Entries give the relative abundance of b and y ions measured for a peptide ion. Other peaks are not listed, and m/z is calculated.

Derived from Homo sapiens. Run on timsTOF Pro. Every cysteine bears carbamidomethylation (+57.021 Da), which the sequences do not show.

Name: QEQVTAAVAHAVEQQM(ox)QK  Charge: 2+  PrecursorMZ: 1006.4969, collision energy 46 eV
	mz:1527.758, int:139, id:y_14+
	mz:1426.711, int:305, id:y_13+
	mz:1355.674, int:486, id:y_12+
	mz:1334.670, int:139, id:b_13+
	mz:1284.636, int:569, id:y_11+
	mz:1185.568, int:166, id:y_10+
	mz:1114.531, int:305, id:y_9+
	mz:1035.522, int:389, id:b_10+
	mz:977.472, int:139, id:y_8+
	mz:906.435, int:708, id:y_7+
	mz:898.463, int:541, id:b_9+
	mz:827.426, int:458, id:b_8+
	mz:807.367, int:153, id:y_6+
	mz:728.357, int:319, id:b_7+
	mz:678.324, int:583, id:y_5+
	mz:586.283, int:611, id:b_5+
	mz:550.265, int:153, id:y_4+
	mz:485.235, int:999, id:b_4+
	mz:422.207, int:833, id:y_3+
	mz:386.167, int:694, id:b_3+
	mz:275.171, int:444, id:y_2+
	mz:258.108, int:999, id:b_2+

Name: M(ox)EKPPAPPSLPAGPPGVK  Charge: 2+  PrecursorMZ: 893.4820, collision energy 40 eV
	mz:1381.784, int:250, id:y_15+
	mz:1284.731, int:320, id:y_14+
	mz:1232.634, int:78, id:b_12+
	mz:1187.678, int:320, id:y_13+
	mz:1161.597, int:484, id:b_11+
	mz:1116.641, int:414, id:y_12+
	mz:1019.588, int:172, id:y_11+
	mz:951.460, int:164, id:b_9+
	mz:835.504, int:226, id:y_9+
	mz:767.376, int:211, id:b_7+
	mz:722.420, int:562, id:y_8+
	mz:670.323, int:999, id:b_6+
	mz:554.330, int:343, id:y_6+
	mz:502.233, int:211, id:b_4+
	mz:497.308, int:515, id:y_5+
	mz:405.180, int:999, id:b_3+
	mz:400.255, int:375, id:y_4+
	mz:277.085, int:531, id:b_2+

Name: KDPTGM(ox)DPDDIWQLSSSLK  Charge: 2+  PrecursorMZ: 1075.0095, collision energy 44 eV
	mz:1388.706, int:308, id:y_12+
	mz:1387.583, int:259, id:b_12+
	mz:1201.504, int:259, id:b_11+
	mz:1088.420, int:333, id:b_10+
	mz:1061.599, int:493, id:y_9+
	mz:973.393, int:801, id:b_9+
	mz:948.515, int:296, id:y_8+
	mz:762.436, int:456, id:y_7+
	mz:761.313, int:999, id:b_7+
	mz:646.286, int:592, id:b_6+
	mz:634.377, int:679, id:y_6+
	mz:521.293, int:654, id:y_5+
	mz:499.251, int:679, id:b_5+
	mz:442.230, int:715, id:b_4+
	mz:434.261, int:592, id:y_4+
	mz:341.182, int:592, id:b_3+
	mz:260.197, int:851, id:y_2+

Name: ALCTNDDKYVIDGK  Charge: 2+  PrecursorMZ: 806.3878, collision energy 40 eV
	mz:1427.647, int:246, id:y_12+
	mz:1408.641, int:100, id:b_12+
	mz:1293.614, int:219, id:b_11+
	mz:1267.616, int:269, id:y_11+
	mz:1180.530, int:187, id:b_10+
	mz:1166.569, int:205, id:y_10+
	mz:1081.462, int:205, id:b_9+
	mz:1052.526, int:50, id:y_9+
	mz:937.499, int:319, id:y_8+
	mz:918.399, int:100, id:b_8+
	mz:822.472, int:214, id:y_7+
	mz:790.304, int:91, id:b_7+
	mz:694.377, int:415, id:y_6+
	mz:675.277, int:91, id:b_6+
	mz:560.250, int:274, id:b_5+
	mz:531.314, int:844, id:y_5+
	mz:446.207, int:370, id:b_4+
	mz:432.245, int:876, id:y_4+
	mz:345.159, int:342, id:b_3+
	mz:319.161, int:999, id:y_3+
	mz:204.134, int:278, id:y_2+